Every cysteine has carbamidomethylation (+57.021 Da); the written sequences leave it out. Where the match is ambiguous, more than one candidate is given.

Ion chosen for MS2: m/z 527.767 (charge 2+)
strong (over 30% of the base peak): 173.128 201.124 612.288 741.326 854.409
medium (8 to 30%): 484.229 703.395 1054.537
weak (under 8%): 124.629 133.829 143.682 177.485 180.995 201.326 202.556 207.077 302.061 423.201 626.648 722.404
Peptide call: SLLEQGHDR
Confidence: very strong, 99%
Modified residues: none
Molecular formula: C43H71N15O16
Monoisotopic mass: 1053.5203 Da
Protein match: Laminin subunit gamma-1 (LOC113499965, A0A7E5W6Z5)
Observed mass: 1053.519 Da
Order not shown by the fragments: S1-L2, G6-R9
Fragment ions:
m/z 173.128: a(2)
m/z 201.124: b(2)
m/z 484.229: y(4)
m/z 612.288: y(5)
m/z 741.326: y(6)
m/z 854.409: y(7)
m/z 1054.537: p

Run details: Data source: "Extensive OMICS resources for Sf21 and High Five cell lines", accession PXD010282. Species listed for the study: Spodoptera frugiperda and Trichoplusia ni. Experimental condition: strain: High Five; material: cells; extract: tryptic peptides, high pH reversed-phase prefractionated; method: MaxQuant Andromeda peak list, HCD FTMS. Proteolysis was carried out with trypsin. Multiply charged fragments may be listed at their singly charged m/z, since the data were charge-deconvoluted.